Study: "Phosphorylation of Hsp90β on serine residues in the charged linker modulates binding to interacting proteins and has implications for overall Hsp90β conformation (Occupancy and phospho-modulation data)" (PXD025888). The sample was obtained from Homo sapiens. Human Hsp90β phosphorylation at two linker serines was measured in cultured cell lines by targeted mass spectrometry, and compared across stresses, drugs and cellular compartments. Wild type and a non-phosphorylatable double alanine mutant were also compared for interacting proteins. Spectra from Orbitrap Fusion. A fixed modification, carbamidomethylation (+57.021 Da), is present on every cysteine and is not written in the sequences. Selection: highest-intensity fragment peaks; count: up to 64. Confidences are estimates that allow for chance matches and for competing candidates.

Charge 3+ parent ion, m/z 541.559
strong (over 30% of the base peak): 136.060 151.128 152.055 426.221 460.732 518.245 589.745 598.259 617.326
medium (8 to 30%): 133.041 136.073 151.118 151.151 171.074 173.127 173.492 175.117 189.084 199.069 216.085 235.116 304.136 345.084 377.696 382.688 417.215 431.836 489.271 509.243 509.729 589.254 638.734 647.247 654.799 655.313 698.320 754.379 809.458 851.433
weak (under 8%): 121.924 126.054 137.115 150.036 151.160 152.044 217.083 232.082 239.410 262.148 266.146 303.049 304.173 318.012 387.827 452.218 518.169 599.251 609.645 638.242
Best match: ESLCDS[Phospho]PHQNLSR
Certainty: confident
Modified residues: phosphorylation on S6 | Chemical formula: C61H100N21O27PS | Calculated monoisotopic mass: 1621.6556 Da | Observed mass: 1621.655 Da | Order taken from the database: E1-S2, C4-D5, N10-L11
Ions assigned: imm(C(cam)) at 133.041, y1 at 175.117, a2 at 189.084, b2-H2O at 199.069, b2 at 217.083, int. PH at 235.116, y2 at 262.148, y6²⁺ at 377.696, y7-H2O²⁺ at 417.215, y7²⁺ at 426.221, y10³⁺ at 431.836, y8-H3PO4²⁺ at 460.732, y4 at 489.271, y8²⁺ at 509.729, y9-H3PO4²⁺ at 518.245, y10-H3PO4²⁺ at 598.259, y5 at 617.326, y10-H2O²⁺ at 638.242, y10-NH3²⁺ at 638.734, y10²⁺ at 647.247, y11-H3PO4²⁺ at 654.799, y12-H3PO4²⁺ at 698.320, y6 at 754.379, y7 at 851.433